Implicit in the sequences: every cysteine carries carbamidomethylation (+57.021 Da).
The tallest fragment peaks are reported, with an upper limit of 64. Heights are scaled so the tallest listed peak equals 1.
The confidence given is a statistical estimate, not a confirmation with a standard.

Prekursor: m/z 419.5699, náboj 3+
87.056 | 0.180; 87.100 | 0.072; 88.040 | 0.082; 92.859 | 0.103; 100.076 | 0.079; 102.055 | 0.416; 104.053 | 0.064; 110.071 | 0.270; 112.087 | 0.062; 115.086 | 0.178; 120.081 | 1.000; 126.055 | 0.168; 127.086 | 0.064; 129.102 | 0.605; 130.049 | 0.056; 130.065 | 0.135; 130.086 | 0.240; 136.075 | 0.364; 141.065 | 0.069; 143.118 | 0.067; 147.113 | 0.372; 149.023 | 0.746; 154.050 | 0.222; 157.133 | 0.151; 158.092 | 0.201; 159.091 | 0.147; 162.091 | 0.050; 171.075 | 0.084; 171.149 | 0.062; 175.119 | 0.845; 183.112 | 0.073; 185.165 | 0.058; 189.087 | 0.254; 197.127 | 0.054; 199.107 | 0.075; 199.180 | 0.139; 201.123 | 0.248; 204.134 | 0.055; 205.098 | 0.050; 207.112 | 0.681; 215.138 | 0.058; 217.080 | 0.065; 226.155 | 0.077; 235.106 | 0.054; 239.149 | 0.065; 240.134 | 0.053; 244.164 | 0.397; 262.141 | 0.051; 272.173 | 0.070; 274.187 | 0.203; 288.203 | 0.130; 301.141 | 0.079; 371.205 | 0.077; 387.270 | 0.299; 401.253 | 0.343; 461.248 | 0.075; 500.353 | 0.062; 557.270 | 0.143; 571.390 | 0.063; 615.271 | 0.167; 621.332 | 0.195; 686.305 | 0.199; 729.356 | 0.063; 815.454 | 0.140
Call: VRDGEEALLVR
Assignment confidence: 0.99
Modifications: none
Mass error: -0.5 ppm
Intensity explained: 31%
Bond coverage: 7 of 10
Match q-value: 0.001
Precursor neutral mass: 1255.688 Da
Assignments: {"175.12": "y1+ +R", "274.19": "y2+ +V", "387.27": "y3+ +L", "500.35": "y4+ +L", "571.39": "y5+ +A", "371.21": "b3+ +VRD", "557.27": "b5+ +GE", "686.31": "b6+ +E", "158.09": "y1-NH3+", "239.15": "b2-NH3+", "120.08": "b2-NH3++", "88.04": "D immonium", "102.06": "E immonium", "112.09": "R-NH3 immonium"}

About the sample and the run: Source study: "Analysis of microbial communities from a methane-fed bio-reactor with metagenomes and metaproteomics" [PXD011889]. Microbial communities from a methane-fed bioreactor using selenate as the electron acceptor were studied to link community members to methane oxidation and selenate reduction. Metagenomes from biological replicates served as the protein database for metaproteomic detection of expressed proteins. Sample details: organism: bioreactor microbial community (Methylocystis, Pseudoxanthomonas, Meiothermus); treatment: methane with selenate as electron acceptor. The proteins underwent trypsin digestion. Acquired on Q Exactive Plus with HCD.